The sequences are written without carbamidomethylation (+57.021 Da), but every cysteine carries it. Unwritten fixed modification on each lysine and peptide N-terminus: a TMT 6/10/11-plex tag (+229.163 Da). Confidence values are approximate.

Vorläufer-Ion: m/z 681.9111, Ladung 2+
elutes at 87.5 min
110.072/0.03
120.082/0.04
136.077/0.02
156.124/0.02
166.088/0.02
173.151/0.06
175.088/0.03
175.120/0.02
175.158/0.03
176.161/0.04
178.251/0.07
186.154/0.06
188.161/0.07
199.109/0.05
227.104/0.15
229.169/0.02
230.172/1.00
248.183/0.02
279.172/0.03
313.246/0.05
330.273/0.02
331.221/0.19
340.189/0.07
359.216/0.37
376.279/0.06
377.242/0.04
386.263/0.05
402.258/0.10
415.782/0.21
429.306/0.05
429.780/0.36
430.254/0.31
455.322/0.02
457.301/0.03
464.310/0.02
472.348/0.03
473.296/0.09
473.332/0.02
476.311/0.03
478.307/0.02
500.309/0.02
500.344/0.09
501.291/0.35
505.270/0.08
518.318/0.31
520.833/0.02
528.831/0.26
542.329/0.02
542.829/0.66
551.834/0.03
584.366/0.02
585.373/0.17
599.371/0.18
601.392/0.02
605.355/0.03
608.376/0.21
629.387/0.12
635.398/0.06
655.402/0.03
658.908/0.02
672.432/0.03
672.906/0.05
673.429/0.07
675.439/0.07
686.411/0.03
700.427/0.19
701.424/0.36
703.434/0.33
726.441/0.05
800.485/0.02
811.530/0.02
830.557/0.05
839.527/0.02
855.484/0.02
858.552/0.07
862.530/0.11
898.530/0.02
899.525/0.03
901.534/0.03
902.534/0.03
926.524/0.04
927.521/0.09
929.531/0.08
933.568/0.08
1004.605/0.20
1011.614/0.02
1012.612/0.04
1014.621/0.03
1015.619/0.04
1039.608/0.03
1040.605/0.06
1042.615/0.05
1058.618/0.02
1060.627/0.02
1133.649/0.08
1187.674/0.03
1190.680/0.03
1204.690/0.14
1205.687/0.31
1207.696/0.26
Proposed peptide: EAAKPELF
Probability correct: 0.99
PTMs: only the fixed ones | Calculated mass: 1361.7960 Da | Precursor error: +8.5 ppm | Share of listed intensity explained: 46% | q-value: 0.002 | Protein's organism: Desulfitobacterium hafniense | Measured neutral mass: 1361.808 Da | Cleavage: one end was not made by the enzyme
Marked peaks: y1 at 166.088, y2 at 279.172, y4 at 505.270, y5 at 862.530, y6 at 933.568, y7 at 1004.605, b1 at 359.216, b2 at 430.254, b3 at 501.291, b4 at 858.552, b4^2 at 429.780, b5^2 at 478.307, b6^2 at 542.829, b7^2 at 599.371, a1 at 331.221, a2 at 402.258, a3 at 473.296, a4 at 830.557, parent-18^2 at 672.906, int. PEL at 340.189, int. AAK at 500.344, int. KPE at 584.366, int. AKPE at 655.402, Imm-F at 120.082, intact tag at 230.172

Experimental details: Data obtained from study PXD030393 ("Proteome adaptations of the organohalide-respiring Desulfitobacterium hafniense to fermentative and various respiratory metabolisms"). The sample was obtained from Desulfitobacterium hafniense DCB-2. Enzyme used for proteolysis: trypsin. For these measurements the instrument was Orbitrap Fusion Lumos and fragmentation was done by HCD.